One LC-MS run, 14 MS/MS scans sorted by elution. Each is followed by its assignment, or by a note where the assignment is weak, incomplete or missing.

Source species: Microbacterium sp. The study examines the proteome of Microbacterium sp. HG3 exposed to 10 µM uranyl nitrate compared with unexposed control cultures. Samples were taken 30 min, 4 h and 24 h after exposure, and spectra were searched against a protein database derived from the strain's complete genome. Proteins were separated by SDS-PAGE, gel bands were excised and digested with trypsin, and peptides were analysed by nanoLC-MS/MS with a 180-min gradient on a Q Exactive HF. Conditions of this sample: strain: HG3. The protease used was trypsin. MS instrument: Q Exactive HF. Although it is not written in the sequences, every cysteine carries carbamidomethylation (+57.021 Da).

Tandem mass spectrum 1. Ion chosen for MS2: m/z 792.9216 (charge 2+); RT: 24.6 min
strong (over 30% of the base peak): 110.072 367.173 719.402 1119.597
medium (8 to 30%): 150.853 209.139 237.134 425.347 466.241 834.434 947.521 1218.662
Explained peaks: 719.40 y7, 834.43 y8 +N[Deamidated], 947.52 y9 +L, 1119.60 y11 +AT, 1218.66 y12 +V, 367.17 b3 +TQH, 466.24 b4 +V, 209.14 internal HV-28, 237.13 internal HV, 110.07 imm(H)
Assignment: TQHVATLN[Deamidated]GTLATTR
How sure: 90%
Lower-ranked matches: n/a
Bond coverage: 5 of 14

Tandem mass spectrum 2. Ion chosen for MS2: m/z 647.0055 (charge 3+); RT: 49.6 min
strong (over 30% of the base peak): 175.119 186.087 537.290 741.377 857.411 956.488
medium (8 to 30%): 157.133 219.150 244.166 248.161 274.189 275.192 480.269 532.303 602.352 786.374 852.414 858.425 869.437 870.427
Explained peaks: 175.12 y1 +R, 480.27 y4 +PAH, 537.29 y5 +G, 741.38 y7 +GF, 869.44 y8 +Q, 786.37 b7, 857.41 b8 +A, 956.49 b9 +V, 852.41 y8-17, 157.13 a2, 186.09 internal QG
Assignment: AITHYEAAVLQGFGPAHR at M+1
How sure: 90%
Lower-ranked matches: n/a
Bond coverage: 8 of 17

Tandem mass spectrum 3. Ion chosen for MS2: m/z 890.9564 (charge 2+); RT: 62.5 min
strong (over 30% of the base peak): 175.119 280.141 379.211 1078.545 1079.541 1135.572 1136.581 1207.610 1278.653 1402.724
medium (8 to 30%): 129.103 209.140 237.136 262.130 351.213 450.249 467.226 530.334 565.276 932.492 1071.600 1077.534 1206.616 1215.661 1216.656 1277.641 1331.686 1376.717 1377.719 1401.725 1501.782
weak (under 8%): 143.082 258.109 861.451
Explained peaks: no ion series assigned
Assignment: unassigned

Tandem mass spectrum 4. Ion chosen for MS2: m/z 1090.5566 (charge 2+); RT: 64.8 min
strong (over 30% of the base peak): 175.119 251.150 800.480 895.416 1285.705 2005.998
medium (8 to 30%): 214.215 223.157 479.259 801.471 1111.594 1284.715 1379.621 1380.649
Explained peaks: 175.12 y1 +R, 800.48 y7, 1284.72 y13, 251.15 b2 +HL, 479.26 b4 +ID, 895.42 b8, 1379.62 b14, 223.16 a2
Assignment: HLIDEATDAAAVGDLAGLRDR at M+1
How sure: 35%
Lower-ranked matches: something unlisted - 65%

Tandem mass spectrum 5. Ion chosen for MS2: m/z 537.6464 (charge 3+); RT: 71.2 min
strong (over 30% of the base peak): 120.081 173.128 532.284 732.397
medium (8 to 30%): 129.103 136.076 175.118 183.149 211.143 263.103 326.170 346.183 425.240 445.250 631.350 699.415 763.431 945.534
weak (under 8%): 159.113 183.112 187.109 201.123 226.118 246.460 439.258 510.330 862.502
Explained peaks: 175.12 y1 +R, 346.18 y3 +NG, 445.25 y4 +V, 532.28 y5 +S, 631.35 y6 +V, 732.40 y7 +T, 211.14 b2 +LP, 439.26 b4 +ID, 183.15 a2, 159.11 internal VS-28, 173.13 internal VT-28, 183.11 internal VT-18, 187.11 internal VS, 201.12 internal VT, 226.12 internal PAG, 326.17 internal PID
Assignment: LPIDIPAGVTVSVNGR at M+3
How sure: 99%
Lower-ranked matches: n/a
Bond coverage: 8 of 15

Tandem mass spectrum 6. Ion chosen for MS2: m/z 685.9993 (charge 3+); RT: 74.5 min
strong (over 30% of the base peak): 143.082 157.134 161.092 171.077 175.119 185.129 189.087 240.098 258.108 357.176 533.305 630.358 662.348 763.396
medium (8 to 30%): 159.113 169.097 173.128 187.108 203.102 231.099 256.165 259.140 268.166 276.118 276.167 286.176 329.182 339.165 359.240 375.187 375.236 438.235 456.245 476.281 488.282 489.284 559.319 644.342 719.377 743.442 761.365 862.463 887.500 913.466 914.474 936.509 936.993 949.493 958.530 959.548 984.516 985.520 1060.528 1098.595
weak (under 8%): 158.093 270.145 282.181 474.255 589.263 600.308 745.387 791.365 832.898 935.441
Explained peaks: 175.12 y1 +R, 276.17 y2 +T, 375.24 y3 +V, 489.28 y8^2, 158.09 y1-17, 259.14 y2-17, 329.18 y6-17^2, 959.55 y8-18
Assignment: EGGAELSTDMSFRIADVTR at M+1
How sure: 50%
Lower-ranked matches: something unlisted - 50%

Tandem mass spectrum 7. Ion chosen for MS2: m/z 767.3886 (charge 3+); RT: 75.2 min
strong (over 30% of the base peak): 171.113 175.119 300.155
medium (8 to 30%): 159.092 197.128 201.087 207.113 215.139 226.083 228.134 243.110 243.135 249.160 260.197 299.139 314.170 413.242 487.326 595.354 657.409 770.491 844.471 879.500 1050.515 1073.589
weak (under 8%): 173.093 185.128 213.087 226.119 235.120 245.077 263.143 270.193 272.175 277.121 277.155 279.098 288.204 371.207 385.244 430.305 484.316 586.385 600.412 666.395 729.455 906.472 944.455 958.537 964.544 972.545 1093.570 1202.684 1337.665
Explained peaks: 260.20 y2 +LK, 430.31 y4 +GL, 487.33 y5 +G, 600.41 y6 +I, 729.46 y7 +E, 844.47 y8 +D, 972.55 y9 +Q, 1073.59 y10 +T, 171.11 b2 +VA, 300.16 b3 +E, 413.24 b4 +L, 385.24 a4, 228.13 internal IGG, 314.17 internal AEL
Assignment: VAELYYDEDKTQDEIGGLLK at M+1
How sure: 99%
Lower-ranked matches: n/a
Bond coverage: 11 of 19

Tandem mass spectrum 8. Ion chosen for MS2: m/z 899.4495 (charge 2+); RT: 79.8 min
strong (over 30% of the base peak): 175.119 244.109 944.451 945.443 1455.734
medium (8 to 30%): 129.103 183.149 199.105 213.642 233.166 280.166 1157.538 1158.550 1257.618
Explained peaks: 175.12 y1 +R, 944.45 y9, 1158.55 y11 +N[Deamidated]V, 1257.62 y12 +V, 1455.73 y14 +PT, 244.11 b2 +GW
Assignment: GWVPTVN[Deamidated]VPGPQMAGMR
How sure: 50%
Lower-ranked matches: GWVPTVNVPGPQMAGMR at M+1 - 30%; GWVPTVNVPGPQ[Deamidated]MAGMR - 5%; something unlisted - 15%
A deamidated peptide is hard to tell from a heavier isotope of the unmodified one.

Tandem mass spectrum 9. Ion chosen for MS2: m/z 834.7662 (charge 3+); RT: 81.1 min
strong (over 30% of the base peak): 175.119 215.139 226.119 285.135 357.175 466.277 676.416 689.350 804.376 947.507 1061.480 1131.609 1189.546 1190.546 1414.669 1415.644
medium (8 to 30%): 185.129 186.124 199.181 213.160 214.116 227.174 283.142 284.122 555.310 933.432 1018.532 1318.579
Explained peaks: 175.12 y1 +R, 689.35 y6, 804.38 y7 +D, 933.43 y8 +E, 1061.48 y9 +Q, 1189.55 y11 +GA, 1414.67 y13 +PQ, 357.18 b3 +LEN, 555.31 b5 +VV, 215.14 a2, 1190.55 y11 isotope
Assignment: LENVVLVGVYPQGAQEDAENSLR at M+2
How sure: 85%
Lower-ranked matches: LENVVLVGVYPQ[Deamidated]GAQEDAENSLR at M+1 - 5%
A deamidated peptide is hard to tell from a heavier isotope of the unmodified one.
Bond coverage: 9 of 22

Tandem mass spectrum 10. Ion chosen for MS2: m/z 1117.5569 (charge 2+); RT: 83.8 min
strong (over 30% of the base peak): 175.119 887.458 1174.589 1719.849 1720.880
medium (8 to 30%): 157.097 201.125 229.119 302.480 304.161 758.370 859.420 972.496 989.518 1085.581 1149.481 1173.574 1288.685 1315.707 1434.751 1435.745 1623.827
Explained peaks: 175.12 y1 +R, 304.16 y2 +E, 758.37 y6, 859.42 y7 +T, 972.50 y8 +L, 1085.58 y9 +I, 1315.71 y11 +MV, 1720.88 y14 +YEL, 201.13 internal ID-28, 229.12 internal ID
Assignment: M[Oxidation]THQYELMVILTPEIDER
How sure: 90%
Lower-ranked matches: n/a
Bond coverage: 8 of 17

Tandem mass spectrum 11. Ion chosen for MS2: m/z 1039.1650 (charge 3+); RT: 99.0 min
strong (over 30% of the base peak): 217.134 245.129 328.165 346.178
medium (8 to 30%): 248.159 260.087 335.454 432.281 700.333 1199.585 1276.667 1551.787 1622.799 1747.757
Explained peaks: 248.16 y2 +TK, 432.28 y4 +AI, 1622.80 y14, 260.09 b3 +DGS, 700.33 b7-18, 328.17 internal PFT-18, 346.18 internal PFT
Assignment: DGSPFTLGVMDQLMAFQNDDDKKEAITK at M+1
How sure: 55%
Lower-ranked matches: something unlisted - 45%

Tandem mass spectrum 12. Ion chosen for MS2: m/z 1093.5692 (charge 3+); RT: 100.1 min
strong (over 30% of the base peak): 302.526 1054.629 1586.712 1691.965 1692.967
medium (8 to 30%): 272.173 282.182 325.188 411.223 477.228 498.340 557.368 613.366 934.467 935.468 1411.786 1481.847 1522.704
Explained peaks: 272.17 y2 +PR, 498.34 y4 +LL, 613.37 y5 +D, 1054.63 y9, 1481.85 y13, 1691.97 y15 +PL, 325.19 b3 +NPI, 1586.71 b14, 1522.70 b14-64, 282.18 internal PLA, 411.22 internal PLAE, 1692.97 y15 isotope
Assignment: NPIFQSHM[Oxidation]WDGSAVPLAENIEIAKDLLPR at M+1
How sure: 80%
Lower-ranked matches: NPIFQSHMW[Oxidation]DGSAVPLAENIEIAKDLLPR at M+1 - 5%; something unlisted - 15%
Too few site-determining ions to place the modification firmly.

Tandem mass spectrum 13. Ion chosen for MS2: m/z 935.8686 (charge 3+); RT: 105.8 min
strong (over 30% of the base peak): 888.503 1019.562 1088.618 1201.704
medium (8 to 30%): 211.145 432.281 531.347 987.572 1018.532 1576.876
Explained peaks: 432.28 y4, 531.35 y5 +V, 888.50 y8 +EDI, 987.57 y9 +V, 1088.62 y10 +T, 1201.70 y11 +L, 1019.56 b9, 211.15 internal PL
Assignment: INHKLGLDQPLTSSVLTVEDIVATIK at M+1
How sure: 90%
Lower-ranked matches: n/a
Bond coverage: 7 of 25

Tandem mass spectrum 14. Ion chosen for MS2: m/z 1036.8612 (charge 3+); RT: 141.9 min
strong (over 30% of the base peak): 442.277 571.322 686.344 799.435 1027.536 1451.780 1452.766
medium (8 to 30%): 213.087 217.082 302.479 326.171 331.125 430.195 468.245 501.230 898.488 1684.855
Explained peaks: 442.28 y4, 571.32 y5 +E, 686.34 y6 +D, 799.44 y7 +L, 898.49 y8 +V, 1027.54 y9 +E, 1451.78 y13, 217.08 b2 +SE, 331.13 b3 +N, 430.20 b4 +V, 501.23 b5 +A, 213.09 internal PD, 326.17 internal PDL, 468.25 internal PAAVE
Assignment: SENVAGTPAAVEWLTMPDLVEVLDEPLGR
How sure: 90%
Lower-ranked matches: n/a
Bond coverage: 11 of 28